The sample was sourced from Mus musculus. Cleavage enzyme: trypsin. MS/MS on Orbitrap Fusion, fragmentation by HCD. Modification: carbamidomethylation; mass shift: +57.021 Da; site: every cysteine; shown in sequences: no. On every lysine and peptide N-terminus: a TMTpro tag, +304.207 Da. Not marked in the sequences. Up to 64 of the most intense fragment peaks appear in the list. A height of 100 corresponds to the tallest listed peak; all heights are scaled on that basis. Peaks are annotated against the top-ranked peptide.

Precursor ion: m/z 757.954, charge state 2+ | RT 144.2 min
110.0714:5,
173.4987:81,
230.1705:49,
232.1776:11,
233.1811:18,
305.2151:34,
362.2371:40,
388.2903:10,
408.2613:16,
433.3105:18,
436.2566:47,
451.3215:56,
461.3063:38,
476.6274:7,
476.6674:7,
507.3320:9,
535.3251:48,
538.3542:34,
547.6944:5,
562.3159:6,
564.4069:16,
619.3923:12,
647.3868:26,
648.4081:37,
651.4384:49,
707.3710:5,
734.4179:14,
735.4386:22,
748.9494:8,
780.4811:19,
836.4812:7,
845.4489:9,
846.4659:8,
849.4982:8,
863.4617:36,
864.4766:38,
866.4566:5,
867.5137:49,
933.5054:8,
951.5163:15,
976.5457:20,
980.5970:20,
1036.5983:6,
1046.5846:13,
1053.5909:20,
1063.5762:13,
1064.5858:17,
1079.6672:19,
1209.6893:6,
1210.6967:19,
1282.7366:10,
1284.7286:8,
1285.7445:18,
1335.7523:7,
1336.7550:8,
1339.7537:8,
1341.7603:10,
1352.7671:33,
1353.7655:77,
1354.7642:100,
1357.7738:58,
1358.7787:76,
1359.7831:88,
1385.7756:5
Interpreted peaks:
ion	m/z
y1	451.32
y3	651.44
y5	867.51
b2	535.33
b1	436.26
b5	864.48
b3	648.41
tag ion	305.22
b4	735.44
y6	980.60
y4	780.48
y7	1079.67
y1-H2O	433.31
y2	564.41
a1	408.26
b6	951.52
b7-H2O	1046.58
a2	507.33
b6-H2O	933.51
precursor-H2O²⁺	748.95
y5-H2O	849.50
Candidate peptides: {"MVLSESLK": "90%"}
PTMs: only the fixed ones
Molecular formula: C55[13C]14H121N11[15N]4O19S
Share of listed intensity explained: 35%
Protein match: Ribosomal RNA processing protein 1 homolog A (Rrp1, P56183)
Measured neutral mass: 1513.893 Da
Apparently also in the isolation window: GVWSELSK/2 at m/z 757.45, with b2 461.31, y2 538.35, b3 647.39, b4 734.42, b5 863.46, b6 976.55, y6 1053.59, b7 1063.58